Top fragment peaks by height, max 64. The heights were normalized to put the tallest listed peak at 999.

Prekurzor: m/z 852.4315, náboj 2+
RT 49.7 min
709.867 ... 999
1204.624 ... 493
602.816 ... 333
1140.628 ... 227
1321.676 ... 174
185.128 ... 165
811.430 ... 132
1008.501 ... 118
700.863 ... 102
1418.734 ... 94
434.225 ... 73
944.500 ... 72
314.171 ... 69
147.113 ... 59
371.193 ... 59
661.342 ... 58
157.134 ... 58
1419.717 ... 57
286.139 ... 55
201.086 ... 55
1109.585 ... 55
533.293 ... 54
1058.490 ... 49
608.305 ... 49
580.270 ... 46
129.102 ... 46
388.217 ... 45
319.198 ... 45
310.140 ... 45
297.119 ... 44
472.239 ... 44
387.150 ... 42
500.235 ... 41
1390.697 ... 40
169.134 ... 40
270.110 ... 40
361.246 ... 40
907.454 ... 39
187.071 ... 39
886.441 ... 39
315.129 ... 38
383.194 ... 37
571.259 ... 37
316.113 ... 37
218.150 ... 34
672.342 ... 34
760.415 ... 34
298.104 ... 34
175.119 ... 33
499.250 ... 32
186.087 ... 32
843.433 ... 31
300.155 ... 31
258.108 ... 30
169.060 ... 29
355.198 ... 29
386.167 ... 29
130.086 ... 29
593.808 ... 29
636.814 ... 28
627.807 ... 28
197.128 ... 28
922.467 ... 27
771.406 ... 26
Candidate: LAEGQ(deam)PVTM(ox)QVVDTAK (confident, 98%)
Modifications: deamidation on Q5 and oxidation on M9
Chemical formula: C72H122N18O27S
Monoisotopic mass: 1702.8448 Da
Precursor mass error: +2.2 ppm
Intensity explained: 47%
Protein: Cold shock domain-containing protein (EHO51_06875, A0A3G8M434)
Location: 196-211
Fragment annotation:
709.867 ... 999 (unknown)
1204.624 ... 493 (y11)
602.816 ... 333 (y11++)
1140.628 ... 227 (y11-CH4SO)
1321.676 ... 174 (unknown)
185.128 ... 165 (b2)
811.430 ... 132 (unknown)
1008.501 ... 118 (y9)
700.863 ... 102 (unknown)
1418.734 ... 94 (unknown)
434.225 ... 73 (y4)
944.500 ... 72 (y9-CH4SO)
314.171 ... 69 (b3)
147.113 ... 59 (y1)
371.193 ... 59 (b4)
661.342 ... 58 (unknown)
157.134 ... 58 (a2)
1419.717 ... 57 (unknown)
286.139 ... 55 (unknown)
201.086 ... 55 (unknown)
1109.585 ... 55 (unknown)
533.293 ... 54 (y5)
1058.490 ... 49 (unknown)
608.305 ... 49 (unknown)
580.270 ... 46 (unknown)
129.102 ... 46 (y1-H2O)
388.217 ... 45 (unknown)
319.198 ... 45 (y3)
310.140 ... 45 (unknown)
297.119 ... 44 (unknown)
472.239 ... 44 (a5)
387.150 ... 42 (AEGQ(deam) internal)
500.235 ... 41 (b5)
1390.697 ... 40 (y13)
169.134 ... 40 (unknown)
270.110 ... 40 (unknown)
361.246 ... 40 (unknown)
907.454 ... 39 (y8)
187.071 ... 39 (unknown)
886.441 ... 39 (unknown)
315.129 ... 38 (unknown)
383.194 ... 37 (GQ(deam)PV internal)
571.259 ... 37 (unknown)
316.113 ... 37 (EGQ(deam) internal)
218.150 ... 34 (y2)
672.342 ... 34 (PVTM(ox)QV internal)
760.415 ... 34 (y7)
298.104 ... 34 (EGQ(deam)-H2O internal)
175.119 ... 33 (unknown)
499.250 ... 32 (unknown)
186.087 ... 32 (unknown)
843.433 ... 31 (unknown)
300.155 ... 31 (unknown)
258.108 ... 30 (AEG internal)
169.060 ... 29 (unknown)
355.198 ... 29 (unknown)
386.167 ... 29 (unknown)
130.086 ... 29 (y1-NH3)
593.808 ... 29 (y11-H2O++)
636.814 ... 28 (unknown)
627.807 ... 28 (unknown)
197.128 ... 28 (unknown)
922.467 ... 27 (unknown)
771.406 ... 26 (unknown)

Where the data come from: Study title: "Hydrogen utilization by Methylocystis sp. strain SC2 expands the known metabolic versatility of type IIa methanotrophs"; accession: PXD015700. The sample derives from Methylocystis hydrogenophila. Experimental condition: strain: SC2; material: cells. The digestion used trypsin. Recorded on Q Exactive.